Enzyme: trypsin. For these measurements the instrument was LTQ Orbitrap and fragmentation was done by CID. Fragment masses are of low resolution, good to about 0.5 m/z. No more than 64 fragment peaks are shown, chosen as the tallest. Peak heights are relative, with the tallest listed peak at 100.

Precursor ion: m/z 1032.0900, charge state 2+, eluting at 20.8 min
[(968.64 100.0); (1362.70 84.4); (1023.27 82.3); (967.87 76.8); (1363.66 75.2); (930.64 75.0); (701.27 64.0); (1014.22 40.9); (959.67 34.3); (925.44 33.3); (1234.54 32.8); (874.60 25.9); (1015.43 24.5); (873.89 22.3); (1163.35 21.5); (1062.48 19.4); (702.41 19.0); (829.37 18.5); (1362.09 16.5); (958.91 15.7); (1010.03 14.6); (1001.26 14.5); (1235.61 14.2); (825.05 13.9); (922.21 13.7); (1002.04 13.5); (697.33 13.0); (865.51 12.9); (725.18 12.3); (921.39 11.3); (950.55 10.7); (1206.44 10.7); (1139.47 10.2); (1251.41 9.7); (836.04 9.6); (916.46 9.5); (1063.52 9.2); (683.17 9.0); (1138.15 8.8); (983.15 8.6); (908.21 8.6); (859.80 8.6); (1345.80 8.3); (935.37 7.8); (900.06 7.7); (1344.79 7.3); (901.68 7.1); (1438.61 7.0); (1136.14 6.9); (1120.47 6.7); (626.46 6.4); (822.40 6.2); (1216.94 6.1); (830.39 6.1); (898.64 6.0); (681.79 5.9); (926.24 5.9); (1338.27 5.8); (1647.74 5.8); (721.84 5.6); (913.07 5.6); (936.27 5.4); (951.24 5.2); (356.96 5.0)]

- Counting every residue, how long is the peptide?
  Its length is 20 residues.

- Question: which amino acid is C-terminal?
  Lysine (K)

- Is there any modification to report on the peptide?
  No, there is none to report.

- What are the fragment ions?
  y7 at 701.27 | y8 at 829.37 | b7 at 725.18 | b9 at 925.44 | b10 at 1062.48 | b12 at 1234.54 | b13 at 1362.70 | b13 2+ at 681.79 | b16 at 1647.74 | b17 2+ at 873.89 | b18 2+ at 930.64 | b19 2+ at 958.91 | y11-H2O at 1120.47 | a7 at 697.33 | p-H2O 2+ at 1023.27 | y7 M+1 at 702.41 | y8 M+1 at 830.39 | b9 M+1 at 926.24 | b10 M+1 at 1063.52 | b12 M+1 at 1235.61 | b13 M+1 at 1363.66

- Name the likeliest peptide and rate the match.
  {"AANRVNVSIHTAKPGMVIGK": "very high"}

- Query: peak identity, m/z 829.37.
  The peak at m/z 829.37 comes from y8, that is, the last 8 residues (KPGMVIGK), charge 1+.

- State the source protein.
  Small ribosomal subunit protein uS3 (rpsC, A0A2T5IP89), residues 59 to 78.

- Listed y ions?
  y7 and y8.

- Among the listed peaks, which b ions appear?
  b7, b9, b10, b12, b13, b16, b17, b18 and b19.